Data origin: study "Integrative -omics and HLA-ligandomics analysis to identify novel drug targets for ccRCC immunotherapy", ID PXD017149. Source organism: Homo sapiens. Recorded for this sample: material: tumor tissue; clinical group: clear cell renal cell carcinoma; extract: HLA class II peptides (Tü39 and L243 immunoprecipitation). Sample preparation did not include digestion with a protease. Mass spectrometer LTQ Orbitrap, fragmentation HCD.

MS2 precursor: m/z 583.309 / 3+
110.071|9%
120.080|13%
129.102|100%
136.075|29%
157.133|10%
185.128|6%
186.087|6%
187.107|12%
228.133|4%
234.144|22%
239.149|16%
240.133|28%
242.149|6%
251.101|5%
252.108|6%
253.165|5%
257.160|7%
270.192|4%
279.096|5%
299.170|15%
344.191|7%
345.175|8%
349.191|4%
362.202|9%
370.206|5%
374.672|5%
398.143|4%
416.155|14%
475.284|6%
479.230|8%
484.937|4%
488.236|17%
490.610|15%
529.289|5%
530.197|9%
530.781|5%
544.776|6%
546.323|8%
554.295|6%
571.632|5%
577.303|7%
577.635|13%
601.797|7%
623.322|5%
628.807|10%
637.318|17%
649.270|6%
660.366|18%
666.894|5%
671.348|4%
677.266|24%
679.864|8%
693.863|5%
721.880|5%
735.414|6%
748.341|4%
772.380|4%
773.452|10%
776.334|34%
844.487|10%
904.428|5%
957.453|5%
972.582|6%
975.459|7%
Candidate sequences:
  YDHNFVKAINAIQKS: 0.99
Share of listed intensity explained: 66%
From protein: Dipeptidyl peptidase 1 (CTSC, P53634)
Residues: 170-184
Precursor neutral mass: 1746.905 Da
Assignments: 776.334 [b6] | 136.075 [immonium Y] | 677.266 [b5] | 234.144 [y2] | 660.366 [y6] | 488.236 [b8++] | 637.318 [b11++] | 299.170 [int. AIN] | 490.610 [y13+++] | 416.155 [b3] | 577.635 [precursor-NH3+++] | 120.080 [immonium F] | 628.807 [b11-NH3++] | 157.133 [int. AI-CO] | 844.487 [y8] | 773.452 [y7] | 362.202 [y3] | 110.071 [immonium H] | 530.197 [b4] | 546.323 [y5] | 345.175 [y3-NH3] | 479.230 [b8-H2O++] | 344.191 [y3-H2O] | 975.459 [b8] | 577.303 [precursor-H2O+++] | 601.797 [b10++] | 257.160 [int. QK] | 186.087 [int. NA] | 735.414 [y13++] | 252.108 [int. HN] | 185.128 [int. AI] | 242.149 [int. IQ] | 475.284 [y4] | 649.270 [a5] | 544.776 [b9++] | 972.582 [y9] | 251.101 [a2] | 693.863 [b12++] | 370.206 [int. AINA] | 904.428 [b7] | 957.453 [b8-H2O] | 279.096 [b2] | 748.341 [a6] | 228.133 [int. IN] | 398.143 [b3-H2O]